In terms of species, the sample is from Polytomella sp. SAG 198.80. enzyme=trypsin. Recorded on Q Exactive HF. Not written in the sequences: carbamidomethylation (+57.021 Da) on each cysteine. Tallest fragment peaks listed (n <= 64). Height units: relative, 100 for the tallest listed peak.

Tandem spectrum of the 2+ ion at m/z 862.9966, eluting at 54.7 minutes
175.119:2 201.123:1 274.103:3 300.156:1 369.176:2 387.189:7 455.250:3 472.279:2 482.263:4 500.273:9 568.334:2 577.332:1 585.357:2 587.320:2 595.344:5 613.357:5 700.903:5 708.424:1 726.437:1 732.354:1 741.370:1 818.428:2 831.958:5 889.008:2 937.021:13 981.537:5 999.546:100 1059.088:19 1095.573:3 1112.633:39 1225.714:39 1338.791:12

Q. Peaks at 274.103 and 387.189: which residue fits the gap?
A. The difference is 113.086, which corresponds to leucine or isoleucine (L/I), residue mass 113.084.

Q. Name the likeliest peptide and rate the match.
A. SGELLLLPTTISLPDR
Conf.: high, 99%

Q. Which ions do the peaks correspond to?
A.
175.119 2 y1
201.123 1 int(IS)
274.103 3 b3
300.156 1 int(GEL)
369.176 2 b4-18
387.189 7 b4
455.250 3 unknown
472.279 2 a5
482.263 4 b5-18
500.273 9 b5
568.334 2 unknown
577.332 1 unknown
585.357 2 unknown
587.320 2 y5
595.344 5 b6-18
613.357 5 b6
700.903 5 unknown
708.424 1 b7-18
726.437 1 b7
732.354 1 unknown
741.370 1 unknown
818.428 2 unknown
831.958 5 unknown
889.008 2 unknown
937.021 13 unknown
981.537 5 y9-18
999.546 100 y9
1059.088 19 unknown
1095.573 3 unknown
1112.633 39 y10
1225.714 39 b12
1338.791 12 b13

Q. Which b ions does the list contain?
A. b3, b4, b5, b6, b7, b12 and b13.

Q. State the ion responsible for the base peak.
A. The peak at m/z 999.546 is y9: the last 9 residues (PTTISLPDR), charge 1+.

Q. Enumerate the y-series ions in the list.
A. y1, y5, y9 and y10.

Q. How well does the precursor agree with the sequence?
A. Compared with the calculated m/z (862.9933), the error amounts to +3.9 ppm.